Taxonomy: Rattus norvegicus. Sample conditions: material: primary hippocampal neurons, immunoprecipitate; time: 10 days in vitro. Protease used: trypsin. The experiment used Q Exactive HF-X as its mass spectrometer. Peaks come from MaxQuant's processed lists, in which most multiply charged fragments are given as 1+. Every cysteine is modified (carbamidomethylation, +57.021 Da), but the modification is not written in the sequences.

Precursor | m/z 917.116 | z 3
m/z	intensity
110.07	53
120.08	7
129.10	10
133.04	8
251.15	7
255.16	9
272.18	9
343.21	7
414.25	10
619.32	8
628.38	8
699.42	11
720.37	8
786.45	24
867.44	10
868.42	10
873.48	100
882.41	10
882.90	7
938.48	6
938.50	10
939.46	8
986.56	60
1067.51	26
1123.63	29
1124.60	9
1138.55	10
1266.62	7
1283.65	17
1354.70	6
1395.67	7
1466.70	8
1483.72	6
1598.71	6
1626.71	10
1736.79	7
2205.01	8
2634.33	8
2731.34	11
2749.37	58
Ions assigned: 343.21 -> y3 | 414.25 -> y4 | 628.38 -> y6 | 699.42 -> y7 | 786.45 -> y8 | 873.48 -> y9 | 986.56 -> y10 | 1123.63 -> y11 | 1283.65 -> y12 | 1354.70 -> y13 | 1483.72 -> y14 | 2634.33 -> y24 | 619.32 -> b5 | 720.37 -> b6 | 867.44 -> b7 | 938.48 -> b8 | 1067.51 -> b9 | 1138.55 -> b10 | 1266.62 -> b11 | 1395.67 -> b12 | 1466.70 -> b13 | 1626.71 -> b14 | 882.41 -> b15^2+ | 2205.01 -> b20-18 | 251.15 -> HL internal | 110.07 -> H immonium | 120.08 -> F immonium | 133.04 -> C(cam) immonium
Match: DRYALTFAEAQEACHLSSATIAAPR - very high, 99%
Mods: only the fixed ones; Elemental formula: C118H185N35O39S; Calculated monoisotopic mass: 2748.3290 Da; Cleavages seen: 18 of 24; Protein match: Neurocan core protein (Ncan, P55067); Species: Rattus norvegicus; Neutral mass: 2748.326 Da